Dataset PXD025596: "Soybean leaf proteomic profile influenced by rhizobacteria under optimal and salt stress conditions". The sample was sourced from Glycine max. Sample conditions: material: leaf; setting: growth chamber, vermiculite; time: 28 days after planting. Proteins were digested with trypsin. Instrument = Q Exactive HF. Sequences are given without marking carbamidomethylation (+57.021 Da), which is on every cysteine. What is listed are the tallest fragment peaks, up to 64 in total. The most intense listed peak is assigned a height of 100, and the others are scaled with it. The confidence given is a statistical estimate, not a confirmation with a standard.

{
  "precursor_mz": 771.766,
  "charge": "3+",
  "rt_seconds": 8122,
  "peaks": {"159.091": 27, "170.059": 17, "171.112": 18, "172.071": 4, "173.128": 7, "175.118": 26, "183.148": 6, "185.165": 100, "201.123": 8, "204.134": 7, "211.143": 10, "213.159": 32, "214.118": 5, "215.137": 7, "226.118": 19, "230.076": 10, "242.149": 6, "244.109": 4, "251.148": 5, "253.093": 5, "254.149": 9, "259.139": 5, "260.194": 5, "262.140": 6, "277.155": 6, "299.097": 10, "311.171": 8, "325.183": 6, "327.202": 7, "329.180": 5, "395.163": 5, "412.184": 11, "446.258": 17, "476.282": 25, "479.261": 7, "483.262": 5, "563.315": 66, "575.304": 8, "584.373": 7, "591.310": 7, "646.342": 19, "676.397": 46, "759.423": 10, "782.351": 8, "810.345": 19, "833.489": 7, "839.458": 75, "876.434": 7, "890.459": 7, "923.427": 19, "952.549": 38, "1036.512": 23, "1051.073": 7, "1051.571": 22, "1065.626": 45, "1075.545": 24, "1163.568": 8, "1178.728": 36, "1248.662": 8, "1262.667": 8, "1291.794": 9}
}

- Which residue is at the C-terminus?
  R = arginine.

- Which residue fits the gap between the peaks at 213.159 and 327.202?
  The separation is 114.043, consistent with asparagine (N) at residue mass 114.043.

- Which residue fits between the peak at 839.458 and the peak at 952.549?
  That is a gap of 113.091, so it matches leucine or isoleucine (L/I) (residue mass 113.084).

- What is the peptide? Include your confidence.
  LVNDSLQDHLLLLYLSSITR 99%

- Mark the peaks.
  175.118 y1; 476.282 y4; 563.315 y5; 676.397 y6; 839.458 y7; 952.549 y8; 1065.626 y9; 1291.794 y11; 1051.073 y18++; 213.159 b2; 327.202 b3; 1248.662 b11; 259.139 y2-NH3; 185.165 a2; 173.128 SL-CO internal; 201.123 SL internal; 214.118 VN internal; 215.137 IT internal; 230.076 ND internal; 251.148 HL internal; 253.093 DH internal; 277.155 LY internal; 479.261 DHLL internal
Another precursor seems to contribute: AVASISAGNDELIGQMIAEAIDK, 3+, precursor 772.73. Ions: 171.112 b2; 242.149 b3; 262.140 y2; 329.180 b4; 446.258 y4; 575.304 y5; 646.342 y6; 759.423 y7; 890.459 y8; 1075.545 y10